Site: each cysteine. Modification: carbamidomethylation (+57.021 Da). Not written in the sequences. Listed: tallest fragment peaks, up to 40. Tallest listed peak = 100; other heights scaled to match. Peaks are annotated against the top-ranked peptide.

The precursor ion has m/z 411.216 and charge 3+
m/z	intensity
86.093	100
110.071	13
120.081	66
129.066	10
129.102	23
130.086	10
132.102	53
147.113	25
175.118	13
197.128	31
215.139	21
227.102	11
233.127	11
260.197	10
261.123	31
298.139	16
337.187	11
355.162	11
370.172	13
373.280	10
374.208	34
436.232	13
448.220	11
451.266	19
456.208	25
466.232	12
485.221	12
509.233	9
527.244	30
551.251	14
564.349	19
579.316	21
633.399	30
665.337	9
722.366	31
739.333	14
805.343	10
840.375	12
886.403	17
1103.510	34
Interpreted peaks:
m/z 120.081: F immonium
m/z 132.102: y1
m/z 886.403: b8
m/z 739.333: b7
m/z 110.071: H immonium
m/z 370.172: b7^2
m/z 466.232: b4
m/z 485.221: b9-H2O^2
Likeliest peptide: HKEATGDFTLL (0.70)

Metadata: Sample source (organism): Sordaria macrospora. Recorded for this sample: strain: R19027 (wild type); genotype: wild type; genome: PRJNA391581; material: mycelium; time: 7 days; medium: BMM liquid medium; method: trypsin digestion, pH 8. Protease for the digest: trypsin.